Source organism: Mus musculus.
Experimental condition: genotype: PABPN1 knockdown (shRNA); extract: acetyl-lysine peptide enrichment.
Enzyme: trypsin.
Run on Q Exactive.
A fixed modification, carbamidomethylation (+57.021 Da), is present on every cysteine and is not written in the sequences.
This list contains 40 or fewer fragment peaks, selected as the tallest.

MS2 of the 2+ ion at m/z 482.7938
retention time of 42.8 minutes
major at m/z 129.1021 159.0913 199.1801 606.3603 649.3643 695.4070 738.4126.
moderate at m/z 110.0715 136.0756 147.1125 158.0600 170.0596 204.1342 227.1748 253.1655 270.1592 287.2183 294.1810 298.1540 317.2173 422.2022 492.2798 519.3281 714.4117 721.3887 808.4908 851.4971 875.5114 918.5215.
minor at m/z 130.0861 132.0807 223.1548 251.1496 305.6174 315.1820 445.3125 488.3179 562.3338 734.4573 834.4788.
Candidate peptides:
- ILSYK(+43.01)IGK (very likely, 90%)
Chemical formula: C45H77N11O12; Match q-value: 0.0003; Order not shown by the fragments: S3-Y4
What each peak is:
ion	m/z
y(1)-H2O	129.1021
y(1)-NH3	130.0861
immonium Y	136.0756
y(1)	147.1125
a(2)	199.1801
y(2)	204.1342
b(2)	227.1748
y(3)	317.2173
internal SYK(+43.01)	422.2022
y(4)	488.3179
y(6)-NH3	721.3887
y(6)	738.4126
y(7)	851.4971